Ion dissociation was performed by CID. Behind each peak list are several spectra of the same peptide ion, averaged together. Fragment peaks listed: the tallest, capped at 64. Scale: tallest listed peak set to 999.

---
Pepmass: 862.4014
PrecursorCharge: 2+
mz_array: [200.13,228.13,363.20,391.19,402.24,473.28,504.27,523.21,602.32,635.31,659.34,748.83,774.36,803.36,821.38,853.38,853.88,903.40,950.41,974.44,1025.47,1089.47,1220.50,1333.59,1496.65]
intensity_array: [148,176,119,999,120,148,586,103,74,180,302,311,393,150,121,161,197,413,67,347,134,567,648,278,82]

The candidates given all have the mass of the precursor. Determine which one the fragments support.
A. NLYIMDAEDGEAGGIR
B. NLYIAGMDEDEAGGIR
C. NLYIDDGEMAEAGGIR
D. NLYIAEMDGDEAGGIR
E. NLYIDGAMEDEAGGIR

A, i.e. NLYIMDAEDGEAGGIR. How many b and y ions match? 18 for A, 10 for B, 10 for C, 12 for D and 10 for E.

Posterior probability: 99%
Marked peaks: b3 at 391.19, y12 at 1220.50, b4 at 504.27, y11 at 1089.47, y9 at 903.40, y8 at 774.36, y10 at 974.44, y14++ at 748.83, y7 at 659.34, y13 at 1333.59, precursor-H2O++ isotope at 853.88, b5 at 635.31, b2 at 228.13, precursor-H2O++ at 853.38, b7-H2O at 803.36, y5 at 473.28, a2 at 200.13, b7 at 821.38, y4 at 402.24, a3 at 363.20, int(YIMD) at 523.21, y14 at 1496.65, y6 at 602.32, b8 at 950.41